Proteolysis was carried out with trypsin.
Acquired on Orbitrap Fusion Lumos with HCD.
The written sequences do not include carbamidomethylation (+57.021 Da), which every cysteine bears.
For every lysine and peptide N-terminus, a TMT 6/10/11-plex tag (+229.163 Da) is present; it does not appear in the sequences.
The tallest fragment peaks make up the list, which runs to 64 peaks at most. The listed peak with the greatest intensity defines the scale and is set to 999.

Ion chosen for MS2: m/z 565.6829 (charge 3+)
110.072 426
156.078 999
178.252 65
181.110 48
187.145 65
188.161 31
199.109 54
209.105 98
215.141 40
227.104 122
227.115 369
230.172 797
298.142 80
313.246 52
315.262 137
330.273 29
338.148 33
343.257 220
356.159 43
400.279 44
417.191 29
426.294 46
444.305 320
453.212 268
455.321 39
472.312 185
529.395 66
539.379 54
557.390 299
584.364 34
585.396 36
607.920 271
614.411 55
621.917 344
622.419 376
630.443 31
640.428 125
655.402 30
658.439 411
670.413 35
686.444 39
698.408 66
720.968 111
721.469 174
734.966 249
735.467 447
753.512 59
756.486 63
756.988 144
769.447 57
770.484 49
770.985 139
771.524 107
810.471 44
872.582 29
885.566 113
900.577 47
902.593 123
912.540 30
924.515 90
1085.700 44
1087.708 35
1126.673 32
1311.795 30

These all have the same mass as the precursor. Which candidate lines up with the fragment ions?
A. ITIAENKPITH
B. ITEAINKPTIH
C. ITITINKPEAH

(C)
Looking at matched b and y ions, we get 5 for A, 4 for B and 15 for C.

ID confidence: 0.99
Peaks accounted for: 156.078 = y1 | 227.115 = y2 | 356.159 = y3 | 453.212 = y4 | 810.471 = y5 | 924.515 = y6 | 343.257 = b1 | 444.305 = b2 | 557.390 = b3 | 658.439 = b4 | 771.524 = b5 | 885.566 = b6 | 621.917 = b7++ | 734.966 = b9++ | 770.484 = b10++ | 209.105 = y2-H2O | 338.148 = y3-H2O | 426.294 = b2-H2O | 539.379 = b3-H2O | 640.428 = b4-H2O | 753.512 = b5-H2O | 315.262 = a1 | 529.395 = a3 | 630.443 = a4 | 187.145 = TI-CO internal | 199.109 = PE-CO internal | 215.141 = TI internal | 227.104 = PE internal | 298.142 = PEA internal | 455.321 = KP internal | 472.312 = NK internal | 584.364 = KPE internal | 585.396 = INK internal | 655.402 = KPEA internal | 686.444 = TINK internal | 698.408 = NKPE internal | 110.072 = imm(H) | 230.172 = tag ion | 622.419 = b7++ M+1